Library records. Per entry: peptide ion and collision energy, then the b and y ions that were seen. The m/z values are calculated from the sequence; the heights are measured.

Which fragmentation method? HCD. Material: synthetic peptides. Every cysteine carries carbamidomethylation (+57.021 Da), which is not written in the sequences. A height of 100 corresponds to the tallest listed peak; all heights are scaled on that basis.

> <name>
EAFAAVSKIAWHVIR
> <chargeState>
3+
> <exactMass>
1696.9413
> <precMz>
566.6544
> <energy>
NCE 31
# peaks
175.119, 29 <y1>
201.087, 34 <b2>
262.669, 16 <y4^2>
288.203, 17 <y2>
348.155, 13 <b3>
355.708, 5 <y5^2>
387.271, 26 <y3>
391.227, 4 <y6^2>
511.817, 14 <y8^2>
524.330, 35 <y4>
555.333, 78 <y9^2>
604.867, 59 <y10^2>
640.385, 100 <y11^2>
675.904, 100 <y12^2>
710.410, 47 <y5>
749.438, 37 <y13^2>
781.447, 77 <y6>
784.957, 8 <y14^2>
894.531, 63 <y7>
1022.626, 7 <y8>
1109.658, 24 <y9>

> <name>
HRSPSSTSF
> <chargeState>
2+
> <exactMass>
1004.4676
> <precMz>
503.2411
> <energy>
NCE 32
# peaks
166.086, 100 <y1>
253.118, 85 <y2>
283.146, 21 <b5^2>
294.167, 26 <b2>
326.662, 18 <b6^2>
377.186, 36 <b7^2>
381.199, 11 <b3>
420.702, 29 <b8^2>
565.284, 19 <b5>
652.316, 29 <b6>
712.315, 4 <y7>
753.364, 34 <b7>
840.396, 20 <b8>
868.416, 9 <y8>

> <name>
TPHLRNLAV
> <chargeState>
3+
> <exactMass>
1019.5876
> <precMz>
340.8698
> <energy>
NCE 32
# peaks
118.086, 100 <y1>
189.123, 9 <y2>
199.108, 27 <b2>
303.180, 29 <b5^2>
336.167, 12 <b3>
343.221, 3 <y6^2>
360.201, 71 <b6^2>
411.751, 4 <y7^2>
416.250, 5 <y4>
416.743, 23 <b7^2>
572.352, 3 <y5>
605.352, 6 <b5>
685.436, 6 <y6>
719.395, 49 <b6>
822.494, 5 <y7>
832.479, 8 <b7>

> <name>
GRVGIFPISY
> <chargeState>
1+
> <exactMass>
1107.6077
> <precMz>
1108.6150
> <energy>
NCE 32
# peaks
182.081, 2 <y1>
214.130, 26 <b2>
269.113, 16 <y2>
313.198, 10 <b3>
370.220, 8 <b4>
382.197, 4 <y3>
479.250, 100 <y4>
483.304, 25 <b5>
626.318, 57 <y5>
630.372, 58 <b6>
727.425, 6 <b7>
840.509, 13 <b8>
895.492, 5 <y8>
927.541, 30 <b9>
1051.594, 5 <y9>

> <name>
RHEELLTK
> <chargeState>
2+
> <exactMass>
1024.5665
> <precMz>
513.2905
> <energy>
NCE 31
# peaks
147.113, 100 <y1>
248.160, 43 <y2>
276.630, 6 <b4^2>
333.172, 18 <b5^2>
361.245, 5 <y3>
389.714, 6 <b6^2>
423.210, 4 <b3>
440.238, 8 <b7^2>
474.329, 7 <y4>
552.253, 17 <b4>
665.337, 28 <b5>
778.421, 51 <b6>
869.473, 4 <y7>

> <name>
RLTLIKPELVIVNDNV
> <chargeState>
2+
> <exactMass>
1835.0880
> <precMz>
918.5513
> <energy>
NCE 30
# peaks
232.129, 9 <y2>
461.199, 9 <y4>
484.324, 16 <b4>
532.845, 19 <b9^2>
582.379, 46 <b10^2>
597.408, 100 <b5>
638.921, 35 <b11^2>
673.352, 11 <y6>
688.455, 12 <b12^2>
725.503, 87 <b6>
802.990, 32 <b14^2>
860.012, 6 <b15^2>
951.599, 16 <b8>
1064.683, 14 <b9>
1111.599, 8 <y10>
1163.751, 36 <b10>
1239.694, 6 <y11>
1276.835, 33 <b11>
1375.904, 17 <b12>

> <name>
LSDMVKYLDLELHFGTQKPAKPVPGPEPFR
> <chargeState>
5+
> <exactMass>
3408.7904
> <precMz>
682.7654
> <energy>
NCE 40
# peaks
175.119, 38 <y1>
201.123, 35 <b2>
210.124, 7 <y3^2>
316.150, 31 <b3>
322.187, 7 <y2>
323.171, 25 <y5^2>
351.682, 2 <y6^2>
400.208, 42 <y7^2>
419.240, 100 <y3>
447.191, 6 <b4>
498.269, 5 <y9^2>
533.268, 2 <b9^2>
546.259, 5 <b5>
548.283, 14 <y4>
645.336, 32 <y5>
674.354, 6 <b6>
702.357, 54 <y6>
710.409, 3 <y13^2>
739.385, 6 <b19^3>
774.438, 3 <y14^2>
779.403, 4 <b13^2>
799.410, 98 <y7>
837.417, 7 <b7>
853.473, 6 <y16^2>
858.467, 4 <y23^3>
898.478, 6 <y8>
927.007, 3 <y17^2>
950.502, 4 <b8>
955.520, 3 <y25^3>
995.531, 53 <y9>
995.536, 53 <y18^2>
1065.529, 5 <b9>
1123.626, 4 <y10>
1178.613, 3 <b10>
1291.716, 12 <y12>
1307.655, 4 <b11>

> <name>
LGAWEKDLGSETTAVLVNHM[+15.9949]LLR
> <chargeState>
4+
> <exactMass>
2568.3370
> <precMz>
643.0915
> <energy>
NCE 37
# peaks
171.113, 100 <b2>
175.119, 29 <y1>
242.150, 24 <b3>
288.203, 18 <y2>
343.194, 9 <y5^2>
400.216, 19 <y6^2>
401.287, 17 <y3>
449.750, 21 <y7^2>
506.292, 39 <y8^2>
548.323, 17 <y4>
555.826, 23 <y9^2>
557.272, 10 <b5>
591.345, 20 <y10^2>
641.869, 16 <y11^2>
685.381, 26 <y5>
692.392, 17 <y12^2>
799.424, 61 <y6>
800.394, 46 <b7>
800.418, 46 <y21^3>
898.493, 57 <y7>
970.499, 11 <b9>
1011.577, 39 <y8>
1110.645, 14 <y9>
1181.682, 9 <y10>

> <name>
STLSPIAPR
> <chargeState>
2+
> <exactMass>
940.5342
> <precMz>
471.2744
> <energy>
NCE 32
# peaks
175.119, 14 <y1>
189.087, 17 <b2>
272.172, 9 <y2>
277.176, 31 <y5^2>
302.171, 6 <b3>
320.692, 3 <y6^2>
343.209, 13 <y3>
389.203, 6 <b4>
456.293, 11 <y4>
553.346, 100 <y5>
640.378, 57 <y6>
753.462, 25 <y7>

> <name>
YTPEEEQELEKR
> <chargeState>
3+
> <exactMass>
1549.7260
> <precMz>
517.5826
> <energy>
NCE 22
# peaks
152.111, 1 <y2^2>
175.119, 1 <y1>
265.118, 18 <b2>
273.174, 1 <y4^2>
303.214, 1 <y2>
337.695, 1 <y5^2>
401.725, 1 <y6^2>
432.257, 1 <y3>
466.246, 1 <y7^2>
530.767, 1 <y8^2>
545.341, 1 <y4>
595.288, 1 <y9^2>
643.815, 100 <y10^2>
674.383, 1 <y5>
694.339, 3 <y11^2>
802.442, 1 <y6>
931.484, 1 <y7>
1060.527, 1 <y8>

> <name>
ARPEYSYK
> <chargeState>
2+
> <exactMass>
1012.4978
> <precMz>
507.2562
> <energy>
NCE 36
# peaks
147.113, 81 <y1>
227.624, 1 <b4^2>
228.146, 37 <b2>
309.156, 3 <b5^2>
310.176, 34 <y2>
325.198, 2 <b3>
352.672, 8 <b6^2>
393.687, 8 <y6^2>
397.208, 15 <y3>
454.241, 61 <b4>
471.738, 1 <y7^2>
560.271, 11 <y4>
617.304, 44 <b5>
689.314, 3 <y5>
704.336, 100 <b6>
786.367, 19 <y6>
867.400, 25 <b7>

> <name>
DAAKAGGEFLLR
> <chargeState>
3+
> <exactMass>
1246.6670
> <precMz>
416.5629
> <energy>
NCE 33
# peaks
175.119, 53 <y1>
187.071, 34 <b2>
201.147, 3 <y3^2>
258.108, 4 <b3>
274.681, 4 <y4^2>
288.203, 85 <y2>
386.203, 2 <b4>
401.287, 100 <y3>
457.241, 5 <b5>
495.790, 18 <y9^2>
514.262, 15 <b6>
531.309, 9 <y10^2>
548.355, 70 <y4>
566.827, 1 <y11^2>
571.283, 6 <b7>
677.398, 5 <y5>
700.326, 10 <b8>
734.420, 8 <y6>
791.441, 44 <y7>
847.394, 2 <b9>
862.478, 88 <y8>
990.573, 1 <y9>

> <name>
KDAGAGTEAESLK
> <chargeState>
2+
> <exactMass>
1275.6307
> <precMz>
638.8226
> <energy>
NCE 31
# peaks
147.113, 47 <y1>
244.129, 36 <b2>
260.197, 21 <y2>
301.151, 5 <b7^2>
315.166, 26 <b3>
347.229, 44 <y3>
365.672, 1 <b8^2>
372.188, 8 <b4>
401.190, 3 <b9^2>
443.225, 22 <b5>
465.712, 3 <b10^2>
476.271, 14 <y4>
509.228, 5 <b11^2>
517.262, 1 <y11^2>
547.309, 26 <y5>
565.770, 1 <b12^2>
601.294, 6 <b7>
676.351, 13 <y6>
730.337, 15 <b8>
777.399, 13 <y7>
801.374, 12 <b9>
834.420, 67 <y8>
905.457, 24 <y9>
930.416, 22 <b10>
962.479, 54 <y10>
1017.448, 25 <b11>
1033.516, 85 <y11>
1130.532, 26 <b12>
1148.543, 100 <y12>